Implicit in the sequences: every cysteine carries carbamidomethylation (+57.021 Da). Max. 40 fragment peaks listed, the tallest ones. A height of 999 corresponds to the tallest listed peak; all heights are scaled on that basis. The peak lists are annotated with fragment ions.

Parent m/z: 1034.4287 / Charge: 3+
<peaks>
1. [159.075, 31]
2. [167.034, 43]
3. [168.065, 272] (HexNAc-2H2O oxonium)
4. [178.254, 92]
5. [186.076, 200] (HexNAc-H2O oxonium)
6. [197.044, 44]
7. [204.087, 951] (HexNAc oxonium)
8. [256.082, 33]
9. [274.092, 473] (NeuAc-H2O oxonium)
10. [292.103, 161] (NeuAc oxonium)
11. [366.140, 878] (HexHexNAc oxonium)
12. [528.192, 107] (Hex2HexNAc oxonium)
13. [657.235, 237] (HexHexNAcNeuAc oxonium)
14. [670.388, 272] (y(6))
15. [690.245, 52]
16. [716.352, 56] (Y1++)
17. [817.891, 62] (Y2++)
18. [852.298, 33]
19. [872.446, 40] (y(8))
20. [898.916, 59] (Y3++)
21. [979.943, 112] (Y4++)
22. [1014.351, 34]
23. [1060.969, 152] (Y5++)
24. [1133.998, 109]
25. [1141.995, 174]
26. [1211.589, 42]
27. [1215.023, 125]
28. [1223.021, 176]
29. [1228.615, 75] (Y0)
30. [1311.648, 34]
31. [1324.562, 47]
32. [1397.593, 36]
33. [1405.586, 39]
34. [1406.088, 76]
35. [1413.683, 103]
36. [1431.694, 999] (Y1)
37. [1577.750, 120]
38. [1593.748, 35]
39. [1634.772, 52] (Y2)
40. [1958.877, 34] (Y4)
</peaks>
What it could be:
  ENISDPTSPLR, glycosylated (about 1873 Da of glycan, composition uncertain) (probable, 90%)

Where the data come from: Sample source (organism): Homo sapiens. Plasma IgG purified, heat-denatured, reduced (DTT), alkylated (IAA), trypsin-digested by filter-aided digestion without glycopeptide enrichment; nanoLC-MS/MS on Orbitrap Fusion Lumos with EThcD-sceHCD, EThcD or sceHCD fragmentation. The digestion used trypsin. The spectra come from Orbitrap Fusion Lumos, and fragmentation was by HCD.